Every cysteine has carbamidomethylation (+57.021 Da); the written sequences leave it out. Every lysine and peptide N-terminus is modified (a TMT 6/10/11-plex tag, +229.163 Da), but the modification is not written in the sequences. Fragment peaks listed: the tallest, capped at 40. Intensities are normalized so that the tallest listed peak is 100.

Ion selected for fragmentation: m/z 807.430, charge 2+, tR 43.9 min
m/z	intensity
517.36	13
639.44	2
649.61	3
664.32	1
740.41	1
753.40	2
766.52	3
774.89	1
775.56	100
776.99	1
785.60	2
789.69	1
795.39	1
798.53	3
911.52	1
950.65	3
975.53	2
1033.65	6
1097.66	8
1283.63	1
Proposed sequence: TADM(ox)PLTPNPVGR [high, 90%]
Modifications: oxidation on M4
Monoisotopic mass: 1612.8446 Da
Explained intensity: 18%
Cleavages seen: 3 of 12
Taxon: Homo sapiens
Observed mass: 1612.845 Da
Order not shown by the fragments: T1-D3, P5-T7, P8-R13
Matched peaks:
517.36	13	b3
639.44	2	?
649.61	3	?
664.32	1	?
740.41	1	?
753.40	2	?
766.52	3	?
774.89	1	?
775.56	100	?
776.99	1	?
785.60	2	?
789.69	1	?
795.39	1	?
798.53	3	p-H2O^2
911.52	1	?
950.65	3	y9
975.53	2	b7
1033.65	6	?
1097.66	8	y10
1283.63	1	?

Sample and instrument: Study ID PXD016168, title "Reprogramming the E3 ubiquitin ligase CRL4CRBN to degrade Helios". This sample is of Homo sapiens origin. The sample: run type: fraction series; strain: Jurkat; material: cells; health: T-cell acute lymphoblastic leukemia cell line; time: 4 hours; tmt channels: vehicle (DMSO) x3, ALV1 1 µM, ALV2 1 µM; fraction: 22. The digest was prepared with trypsin. These are CID spectra acquired on Orbitrap Fusion Lumos. Fragments were measured at unit resolution, so match them within 0.5 m/z.